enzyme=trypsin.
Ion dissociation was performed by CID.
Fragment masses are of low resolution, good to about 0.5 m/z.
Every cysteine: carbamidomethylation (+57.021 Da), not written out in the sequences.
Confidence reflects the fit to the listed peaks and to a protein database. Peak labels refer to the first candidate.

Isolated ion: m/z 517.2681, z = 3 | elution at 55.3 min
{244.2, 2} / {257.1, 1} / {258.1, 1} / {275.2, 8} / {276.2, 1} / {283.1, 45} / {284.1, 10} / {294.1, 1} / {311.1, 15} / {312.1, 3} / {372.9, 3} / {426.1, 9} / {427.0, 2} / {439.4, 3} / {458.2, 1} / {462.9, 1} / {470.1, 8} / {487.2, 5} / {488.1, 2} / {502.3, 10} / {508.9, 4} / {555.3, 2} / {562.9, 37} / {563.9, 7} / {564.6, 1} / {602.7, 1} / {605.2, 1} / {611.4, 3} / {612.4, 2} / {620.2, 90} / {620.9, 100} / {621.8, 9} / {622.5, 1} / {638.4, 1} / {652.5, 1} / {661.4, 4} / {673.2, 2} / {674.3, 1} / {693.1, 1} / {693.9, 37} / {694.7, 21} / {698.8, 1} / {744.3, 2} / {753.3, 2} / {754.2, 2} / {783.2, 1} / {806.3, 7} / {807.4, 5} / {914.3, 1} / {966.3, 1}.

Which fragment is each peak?
y(2)+	275.2
y(4)+	487.2
y(4)++	244.2
y(7)++	372.9
y(11)++	562.9
y(12)++	620.2
y(13)++	693.9
b(2)+	311.1
b(3)+	426.1
b(7)+	806.3
b(8)++	439.4
y(4)-NH3+	470.1
y(12)-H2O++	611.4
a(2)+	283.1
b(3)+ isotope	427.0
y(4)+ isotope	488.1
b(7)+ isotope	807.4

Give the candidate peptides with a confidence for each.
YFDPLGLAADPDKK
Match probability: 99%

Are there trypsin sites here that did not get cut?
Total missed: 1 (after K13).

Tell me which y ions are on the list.
y2, y4, y7, y11, y12 and y13.